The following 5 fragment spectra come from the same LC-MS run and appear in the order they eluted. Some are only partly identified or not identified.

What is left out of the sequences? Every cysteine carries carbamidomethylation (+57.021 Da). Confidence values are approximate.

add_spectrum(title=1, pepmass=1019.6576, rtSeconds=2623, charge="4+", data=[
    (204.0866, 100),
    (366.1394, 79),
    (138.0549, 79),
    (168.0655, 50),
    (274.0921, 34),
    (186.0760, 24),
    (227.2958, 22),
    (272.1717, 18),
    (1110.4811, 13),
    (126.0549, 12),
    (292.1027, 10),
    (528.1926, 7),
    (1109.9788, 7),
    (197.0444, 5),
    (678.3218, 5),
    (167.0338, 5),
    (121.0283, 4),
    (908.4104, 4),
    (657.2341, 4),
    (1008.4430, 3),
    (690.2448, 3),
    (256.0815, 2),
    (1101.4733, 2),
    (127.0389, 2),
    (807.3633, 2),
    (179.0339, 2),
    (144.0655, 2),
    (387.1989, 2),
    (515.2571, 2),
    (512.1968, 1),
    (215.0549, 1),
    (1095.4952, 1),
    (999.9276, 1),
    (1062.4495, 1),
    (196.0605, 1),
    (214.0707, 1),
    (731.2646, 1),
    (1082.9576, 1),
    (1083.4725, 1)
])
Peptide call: VAYSNDSANWTEYQDPR, carrying an N-glycan of composition HexNAc4Hex5Fuc1NeuAc1 (+2059.735 Da) at an undetermined site (90%)
Matched peaks: y2 at 272.1717; y3 at 387.1989; y4 at 515.2571; y5 at 678.3218; y6 at 807.3633; y7 at 908.4104; oxonium HexNAc fragment at 138.0549; oxonium HexNAc fragment at 144.0655; oxonium HexNAc-2H2O at 168.0655; oxonium HexNAc-H2O at 186.0760; oxonium HexNAc at 204.0866; oxonium NeuAc-H2O at 274.0921; oxonium NeuAc at 292.1027; oxonium HexHexNAc at 366.1394; oxonium HexHexNAcFuc at 512.1968; oxonium Hex2HexNAc at 528.1926; oxonium HexHexNAcNeuAc at 657.2341; Y0++ at 1008.4430; Y1++ at 1109.9788; Y1++ 13C at 1110.4811

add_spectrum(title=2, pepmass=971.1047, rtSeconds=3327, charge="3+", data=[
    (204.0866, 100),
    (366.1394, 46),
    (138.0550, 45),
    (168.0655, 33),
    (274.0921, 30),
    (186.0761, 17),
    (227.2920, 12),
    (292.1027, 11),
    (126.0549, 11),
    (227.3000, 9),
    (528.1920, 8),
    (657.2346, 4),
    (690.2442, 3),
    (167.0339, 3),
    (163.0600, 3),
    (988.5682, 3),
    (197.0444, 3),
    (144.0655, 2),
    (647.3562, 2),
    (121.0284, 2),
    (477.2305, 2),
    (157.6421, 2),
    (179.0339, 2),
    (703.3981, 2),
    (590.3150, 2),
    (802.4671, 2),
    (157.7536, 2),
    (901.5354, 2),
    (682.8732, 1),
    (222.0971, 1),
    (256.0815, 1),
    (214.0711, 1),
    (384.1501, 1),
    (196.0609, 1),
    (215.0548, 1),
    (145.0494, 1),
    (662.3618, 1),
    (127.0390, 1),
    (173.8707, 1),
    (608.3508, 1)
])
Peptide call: no peptide assigned

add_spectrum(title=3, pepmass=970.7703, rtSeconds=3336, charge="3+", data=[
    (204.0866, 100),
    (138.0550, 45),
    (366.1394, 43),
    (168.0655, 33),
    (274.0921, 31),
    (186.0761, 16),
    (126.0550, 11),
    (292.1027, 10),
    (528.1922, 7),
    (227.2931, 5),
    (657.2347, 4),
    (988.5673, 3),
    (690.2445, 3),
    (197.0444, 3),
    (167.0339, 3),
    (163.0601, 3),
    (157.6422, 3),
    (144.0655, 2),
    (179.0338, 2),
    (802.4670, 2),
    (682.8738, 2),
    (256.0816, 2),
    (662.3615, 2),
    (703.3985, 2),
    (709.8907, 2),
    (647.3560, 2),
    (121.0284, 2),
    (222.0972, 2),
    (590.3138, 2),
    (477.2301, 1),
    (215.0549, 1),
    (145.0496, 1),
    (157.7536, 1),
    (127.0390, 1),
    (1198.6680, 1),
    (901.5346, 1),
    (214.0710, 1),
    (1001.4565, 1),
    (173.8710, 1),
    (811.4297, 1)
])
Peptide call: NLSVVILGASDK with an N-glycan of about 1695 Da, composition not settled (90%)
Matched peaks: y5 at 477.2301; y6 at 590.3138; y7 at 703.3985; y8 at 802.4670; y9 at 901.5346; y10 at 988.5673; oxonium HexNAc fragment at 138.0550; oxonium HexNAc fragment at 144.0655; oxonium HexNAc-2H2O at 168.0655; oxonium HexNAc-H2O at 186.0761; oxonium HexNAc at 204.0866; oxonium NeuAc-H2O at 274.0921; oxonium NeuAc at 292.1027; oxonium HexHexNAc at 366.1394; oxonium Hex2HexNAc at 528.1922; oxonium HexHexNAcNeuAc at 657.2347; Y1++ at 709.8907; Y2++ at 811.4297

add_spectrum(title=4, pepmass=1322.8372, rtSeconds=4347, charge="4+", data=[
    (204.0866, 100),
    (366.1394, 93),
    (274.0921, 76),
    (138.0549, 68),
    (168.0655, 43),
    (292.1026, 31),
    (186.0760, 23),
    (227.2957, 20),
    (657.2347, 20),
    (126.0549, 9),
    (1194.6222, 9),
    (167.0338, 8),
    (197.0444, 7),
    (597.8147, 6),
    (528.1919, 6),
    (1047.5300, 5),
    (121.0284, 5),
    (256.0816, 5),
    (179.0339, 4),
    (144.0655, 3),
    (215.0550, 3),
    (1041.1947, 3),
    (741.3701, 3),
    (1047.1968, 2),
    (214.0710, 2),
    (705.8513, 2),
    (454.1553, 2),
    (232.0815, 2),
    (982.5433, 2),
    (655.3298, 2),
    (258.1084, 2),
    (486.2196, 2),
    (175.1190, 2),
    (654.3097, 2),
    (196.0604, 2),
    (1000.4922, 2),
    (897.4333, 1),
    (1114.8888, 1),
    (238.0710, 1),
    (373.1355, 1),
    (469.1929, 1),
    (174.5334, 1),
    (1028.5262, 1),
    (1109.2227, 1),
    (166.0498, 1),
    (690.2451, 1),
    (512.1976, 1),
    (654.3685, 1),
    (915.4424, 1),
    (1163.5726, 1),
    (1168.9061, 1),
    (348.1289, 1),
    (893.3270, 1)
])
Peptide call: QEDLSVGSVLLTVN(+2350.83)ATDPDSLQHQTIR as its M+1 isotope (90%)
Formula: C214H352N42O111
Monoisotopic mass: 5286.3190 Da
Organism: Homo sapiens
Order taken from the database: Q1-E2, S5-V9, L11-N14, P18-D19, S20-Q22, H23-I26
Matched peaks: y1 at 175.1190; y5 at 654.3685; y8 at 982.5433; y10 at 1194.6222; y10++ at 597.8147; y11++ at 655.3298; y12++ at 705.8513; y13++ at 741.3701; b2 at 258.1084; b3 at 373.1355; b4 at 486.2196; b9 at 915.4424; b10 at 1028.5262; b4-NH3 at 469.1929; b6-H2O at 654.3097; b9-H2O at 897.4333; oxonium HexNAc fragment at 138.0549; oxonium HexNAc fragment at 144.0655; oxonium HexNAc-2H2O at 168.0655; oxonium HexNAc-H2O at 186.0760; oxonium HexNAc at 204.0866; oxonium NeuAc-H2O at 274.0921; oxonium NeuAc at 292.1026; oxonium HexHexNAc at 366.1394; oxonium HexHexNAcFuc at 512.1976; oxonium Hex2HexNAc at 528.1919; oxonium HexHexNAcNeuAc at 657.2347; Y1+++ at 1047.1968; Y2+++ at 1114.8888; Y2+Fuc+++ at 1163.5726; Y3+++ at 1168.9061; Y1+++ 13C at 1047.5300

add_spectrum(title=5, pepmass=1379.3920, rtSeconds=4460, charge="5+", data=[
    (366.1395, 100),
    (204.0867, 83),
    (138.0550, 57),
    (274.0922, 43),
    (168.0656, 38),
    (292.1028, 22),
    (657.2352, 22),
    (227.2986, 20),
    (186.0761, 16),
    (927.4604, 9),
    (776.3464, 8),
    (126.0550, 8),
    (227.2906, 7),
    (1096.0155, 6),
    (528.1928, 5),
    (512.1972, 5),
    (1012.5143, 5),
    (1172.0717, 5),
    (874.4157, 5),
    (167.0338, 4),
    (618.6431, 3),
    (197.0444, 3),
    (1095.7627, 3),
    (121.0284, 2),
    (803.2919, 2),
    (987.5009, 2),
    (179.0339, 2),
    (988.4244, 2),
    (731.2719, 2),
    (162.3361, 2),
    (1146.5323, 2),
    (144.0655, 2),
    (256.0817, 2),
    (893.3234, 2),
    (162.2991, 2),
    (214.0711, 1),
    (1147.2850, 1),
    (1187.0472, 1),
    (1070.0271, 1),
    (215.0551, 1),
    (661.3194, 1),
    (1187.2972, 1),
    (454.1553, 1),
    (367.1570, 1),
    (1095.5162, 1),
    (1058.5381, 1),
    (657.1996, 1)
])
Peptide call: unidentified

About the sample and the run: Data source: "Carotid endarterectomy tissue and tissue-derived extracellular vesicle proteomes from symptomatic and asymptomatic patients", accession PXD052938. Species of origin: Homo sapiens. Carotid endarterectomy specimens from symptomatic and asymptomatic patients were dissected into the maximally diseased plaque zone and adjacent marginal zones. Extracellular vesicles were isolated from each region and profiled by label-free proteomics alongside a subset of intact tissues. The aim is to see how the plaque vesicle proteome differs by symptom status and tissue region. The proteins underwent trypsin digestion. The instrument in this experiment was Orbitrap Exploris 480; ions were fragmented by HCD.